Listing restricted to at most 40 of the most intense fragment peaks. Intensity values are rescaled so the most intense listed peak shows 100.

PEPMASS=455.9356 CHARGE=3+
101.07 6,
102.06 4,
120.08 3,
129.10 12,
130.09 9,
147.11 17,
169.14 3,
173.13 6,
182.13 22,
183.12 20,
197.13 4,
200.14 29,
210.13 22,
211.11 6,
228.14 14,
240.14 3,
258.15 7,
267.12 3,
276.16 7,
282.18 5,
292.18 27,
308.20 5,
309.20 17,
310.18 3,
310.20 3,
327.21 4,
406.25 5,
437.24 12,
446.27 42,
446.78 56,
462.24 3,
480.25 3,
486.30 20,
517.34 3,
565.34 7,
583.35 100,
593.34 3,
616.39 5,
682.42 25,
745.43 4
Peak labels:
| m/z | ion |
|---|---|
| 147.11 | y1 +K |
| 517.34 | y5 |
| 480.25 | b4 |
| 593.34 | b5 +L |
| 130.09 | y1-17 |
| 462.24 | b4-18 |
ID: KSYTLQQASLVK (fairly confident)
Molecular formula: C61H104N16O19
Calculated mass: 1364.7664 Da
Species: Leuconostoc gelidum
Neutral mass: 1364.785 Da
Order taken from the database: K1-T4, A8-V11

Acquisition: The sample: material: bacterial cells; medium: meat simulation medium; time: exponential growth phase. The enzyme used for digestion was trypsin. The instrument was Q Exactive HF-X, and the fragmentation method was HCD.